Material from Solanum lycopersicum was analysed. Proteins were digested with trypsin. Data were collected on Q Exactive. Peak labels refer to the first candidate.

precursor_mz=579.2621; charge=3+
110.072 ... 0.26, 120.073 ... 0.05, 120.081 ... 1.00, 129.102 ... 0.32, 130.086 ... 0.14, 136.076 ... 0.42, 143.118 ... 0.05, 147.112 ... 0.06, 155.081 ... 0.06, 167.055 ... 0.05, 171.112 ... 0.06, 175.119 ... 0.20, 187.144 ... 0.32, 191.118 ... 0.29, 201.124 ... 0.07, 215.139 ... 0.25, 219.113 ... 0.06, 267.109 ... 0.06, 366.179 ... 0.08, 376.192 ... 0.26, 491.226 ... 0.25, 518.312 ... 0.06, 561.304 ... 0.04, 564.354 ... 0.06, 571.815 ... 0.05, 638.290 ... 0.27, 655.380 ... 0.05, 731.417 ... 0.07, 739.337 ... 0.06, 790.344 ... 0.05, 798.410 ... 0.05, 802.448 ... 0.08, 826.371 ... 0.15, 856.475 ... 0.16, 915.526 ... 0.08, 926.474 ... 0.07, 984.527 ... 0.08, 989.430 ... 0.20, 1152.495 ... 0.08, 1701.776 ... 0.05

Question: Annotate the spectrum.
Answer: 175.12 [y1], 376.19 [y3], 491.23 [y4], 638.29 [y5], 739.34 [y6], 826.37 [y7], 989.43 [y8], 1152.50 [y9], 219.11 [b2], 191.12 [a2], 267.11 [internal-EH], 366.18 [internal-VEH], 110.07 [H immonium], 120.08 [F immonium], 136.08 [Y immonium]

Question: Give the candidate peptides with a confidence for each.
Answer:
#1 AFVEHYYSTFDSNR (very high, 99%)

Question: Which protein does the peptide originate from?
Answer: NTF2 domain-containing protein (A0A3Q7GHF0), residues 9 to 22.

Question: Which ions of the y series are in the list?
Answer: y1, y3, y4, y5, y6, y7, y8 and y9.